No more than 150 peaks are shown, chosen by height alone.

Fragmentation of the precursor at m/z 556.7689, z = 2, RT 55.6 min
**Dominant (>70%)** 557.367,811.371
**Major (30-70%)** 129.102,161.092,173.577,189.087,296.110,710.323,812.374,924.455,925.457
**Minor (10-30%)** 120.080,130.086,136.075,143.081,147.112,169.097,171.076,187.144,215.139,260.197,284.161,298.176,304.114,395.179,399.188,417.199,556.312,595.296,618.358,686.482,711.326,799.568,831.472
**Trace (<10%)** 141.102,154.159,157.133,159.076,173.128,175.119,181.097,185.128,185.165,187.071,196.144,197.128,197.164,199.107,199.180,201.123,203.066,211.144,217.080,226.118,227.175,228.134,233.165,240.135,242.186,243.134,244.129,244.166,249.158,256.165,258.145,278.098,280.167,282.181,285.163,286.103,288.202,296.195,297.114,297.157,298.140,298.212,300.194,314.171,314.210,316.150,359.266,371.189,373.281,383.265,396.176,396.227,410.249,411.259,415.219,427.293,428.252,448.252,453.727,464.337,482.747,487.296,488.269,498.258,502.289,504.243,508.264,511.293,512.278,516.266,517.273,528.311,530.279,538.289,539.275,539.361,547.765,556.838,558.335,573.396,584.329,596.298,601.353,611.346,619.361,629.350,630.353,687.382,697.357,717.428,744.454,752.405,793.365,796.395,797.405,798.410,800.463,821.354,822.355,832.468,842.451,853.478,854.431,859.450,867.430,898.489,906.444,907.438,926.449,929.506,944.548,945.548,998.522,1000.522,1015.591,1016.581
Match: STLTDSLVC[+45.9877]K (confidence 0.99)
Theoretical neutral mass: 1111.5253 Da; Mass error: -1.9 ppm; Explained intensity: 44%; Cleavages seen: 8 of 9; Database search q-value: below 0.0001; Observed mass: 1111.523 Da; Residues whose order the peaks leave open: S1-T2
Assignments:
811.371  y7
924.455  y8
710.323  y6
812.374  y7 M+1
296.110  y2
129.102  y1-H2O
161.092  a2
925.457  y8 M+1
189.087  b2
595.296  y5
147.112  y1
395.179  y3
284.161  b3-H2O
711.326  y6 M+1
417.199  LTDS internal
171.076  b2-H2O
130.086  y1-NH3
304.114  TDS internal
286.103  TDS-H2O internal
906.444  y8-H2O
316.150  DSL internal
298.140  DSL-H2O internal
596.298  y5 M+1
508.264  y4
793.365  y7-H2O
300.194  SLV internal
282.181  SLV-H2O internal
297.114  y2 M+1
285.163  b3-H2O M+1
415.219  DSLV internal
278.098  y2-H2O
547.765  precursor-H2O 2+
453.727  y8-H2O 2+

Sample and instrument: Sampled organism(s): Mus musculus. Experimental condition: material: lacrimal gland; strain: BALB/c; health: healthy control; time: 38 weeks of age; extract: urea lysate, S-Trap tryptic digest. The protease here was trypsin. Precursors were fragmented using HCD; instrument: Orbitrap Fusion ETD.